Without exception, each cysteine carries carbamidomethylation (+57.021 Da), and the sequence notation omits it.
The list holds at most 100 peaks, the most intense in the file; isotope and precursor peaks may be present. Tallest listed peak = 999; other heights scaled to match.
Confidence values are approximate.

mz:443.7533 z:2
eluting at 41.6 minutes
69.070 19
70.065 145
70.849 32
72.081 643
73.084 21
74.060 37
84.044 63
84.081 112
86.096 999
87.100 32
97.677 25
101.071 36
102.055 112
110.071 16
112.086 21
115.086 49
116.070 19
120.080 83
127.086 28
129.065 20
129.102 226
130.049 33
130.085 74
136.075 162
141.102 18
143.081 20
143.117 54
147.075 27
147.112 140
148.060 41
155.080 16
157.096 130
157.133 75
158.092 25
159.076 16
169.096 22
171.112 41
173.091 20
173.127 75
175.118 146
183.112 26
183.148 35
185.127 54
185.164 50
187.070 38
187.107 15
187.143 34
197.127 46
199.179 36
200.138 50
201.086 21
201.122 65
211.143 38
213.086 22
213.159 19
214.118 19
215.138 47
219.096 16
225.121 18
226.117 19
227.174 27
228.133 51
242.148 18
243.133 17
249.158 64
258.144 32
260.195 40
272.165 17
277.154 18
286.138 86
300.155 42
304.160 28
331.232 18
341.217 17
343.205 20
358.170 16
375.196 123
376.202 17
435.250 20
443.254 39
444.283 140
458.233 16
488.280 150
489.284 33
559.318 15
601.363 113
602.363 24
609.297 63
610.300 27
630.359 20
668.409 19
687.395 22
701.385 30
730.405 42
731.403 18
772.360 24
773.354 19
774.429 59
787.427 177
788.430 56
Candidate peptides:
  VGELIAER (almost certain, 99%)
Modifications: none
Chemical formula: C38H67N11O13
Calculated monoisotopic mass: 885.4920 Da
Error: +0.1 ppm
Backbone bonds with an ion: 7 of 7
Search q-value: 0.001
Precursor neutral mass: 885.492 Da
Order not shown by the fragments: none
Fragment annotation: 72.08 = immonium V | 73.08 = immonium V+i | 84.04 = immonium E-18 | 86.10 = immonium L/I | 87.10 = immonium L/I+i | 102.06 = immonium E | 112.09 = immonium R-17 | 129.10 = a2 | 157.10 = b2 | 157.13 = int(IA-28) | 158.09 = y1-17 | 159.08 = int(GE-28) | 173.09 = int(AE-28) | 175.12 = y1 | 185.13 = int(IA) | 187.07 = int(GE) | 199.18 = int(LI-28) | 201.09 = int(AE) | 215.14 = int(EL-28) | 225.12 = int(EL-18) | 227.17 = int(LI) | 243.13 = int(EL) | 258.14 = a3 | 286.14 = b3 | 300.16 = int(GEL) | 304.16 = y2 | 358.17 = y3-17 | 375.20 = y3 | 376.20 = y3+i | 488.28 = y4 | 489.28 = y4+i | 601.36 = y5 | 602.36 = y5+i | 730.41 = y6 | 731.40 = y6+i | 787.43 = y7 | 788.43 = y7+i

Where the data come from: The enzyme used for digestion was trypsin. The peptide ions were fragmented by HCD; the mass spectrometer was Q Exactive Plus.